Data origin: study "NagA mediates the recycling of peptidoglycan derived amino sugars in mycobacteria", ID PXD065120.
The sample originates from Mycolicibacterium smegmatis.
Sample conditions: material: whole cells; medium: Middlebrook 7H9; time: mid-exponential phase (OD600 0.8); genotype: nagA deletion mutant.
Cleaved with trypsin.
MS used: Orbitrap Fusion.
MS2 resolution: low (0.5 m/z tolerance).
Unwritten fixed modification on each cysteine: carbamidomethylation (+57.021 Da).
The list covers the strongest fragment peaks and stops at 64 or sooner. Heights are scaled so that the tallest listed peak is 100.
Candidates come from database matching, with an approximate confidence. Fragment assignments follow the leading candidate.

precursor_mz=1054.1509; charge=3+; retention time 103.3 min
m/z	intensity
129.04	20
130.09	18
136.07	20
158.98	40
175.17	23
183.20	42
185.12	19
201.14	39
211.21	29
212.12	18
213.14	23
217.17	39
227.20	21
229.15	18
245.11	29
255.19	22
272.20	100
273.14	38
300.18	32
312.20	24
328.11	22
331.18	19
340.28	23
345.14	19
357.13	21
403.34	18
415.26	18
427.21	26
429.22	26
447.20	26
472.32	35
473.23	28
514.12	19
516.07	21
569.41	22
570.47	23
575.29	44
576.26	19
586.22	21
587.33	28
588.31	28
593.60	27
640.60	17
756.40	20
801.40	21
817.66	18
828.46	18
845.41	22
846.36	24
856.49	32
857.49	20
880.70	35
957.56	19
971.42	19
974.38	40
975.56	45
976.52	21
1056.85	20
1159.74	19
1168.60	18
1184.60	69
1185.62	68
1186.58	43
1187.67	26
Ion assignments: 175.17 y1+; 272.20 y2+; 472.32 y4+; 587.33 y5+; 974.38 y8+; 1184.60 y10+; 300.18 b2+; 429.22 b3+; 255.19 y2-NH3+; 845.41 y7+ or b6+; 158.98 Imm-W
ID: WIETEWNNTVEPFTGGDPIEEEDTVPR (90%)
Mods: none
Theoretical neutral mass: 3159.4309 Da
Precursor mass error: -0.0 ppm
Bond coverage: 8 of 26
Protein match: Biotin-dependent acyl-coenzyme A carboxylase alpha3 subunit (accA3, I7G6G9)
Residues: 450-476
Residues whose order the peaks leave open: W1-I2, T4-D17, P18-I19, T24-V25